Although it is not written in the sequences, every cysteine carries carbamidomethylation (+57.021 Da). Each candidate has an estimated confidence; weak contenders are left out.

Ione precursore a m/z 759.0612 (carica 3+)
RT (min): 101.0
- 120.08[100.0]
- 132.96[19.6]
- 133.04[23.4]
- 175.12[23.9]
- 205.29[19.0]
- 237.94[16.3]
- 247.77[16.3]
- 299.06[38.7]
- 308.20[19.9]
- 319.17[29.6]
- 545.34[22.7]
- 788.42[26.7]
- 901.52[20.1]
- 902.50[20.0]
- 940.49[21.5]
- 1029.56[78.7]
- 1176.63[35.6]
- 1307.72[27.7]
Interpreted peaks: 175.12: y1 | 319.17: y3 | 545.34: y5 | 788.42: y7 | 901.52: y8 | 1029.56: y10 | 1176.63: y11 | 120.08: imm F | 133.04: imm C(cam)
Best hit: ANCVAWLGGAVFGALQDILGSR 0.90
Mods: only the fixed ones
Molecular formula: C101H159N29O29S
Bonds covered: 7 of 21
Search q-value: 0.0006
Neutral mass: 2274.162 Da
Residues whose order the peaks leave open: A1-V11, G13-A14, Q16-D17, G20-S21

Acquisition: The specimen is from Mus musculus. The sample: strain: C57BL/6J; material: hippocampus; time: 7 days after status epilepticus induction. Proteins were proteolysed with trypsin. Measurements were performed with Q Exactive as the instrument.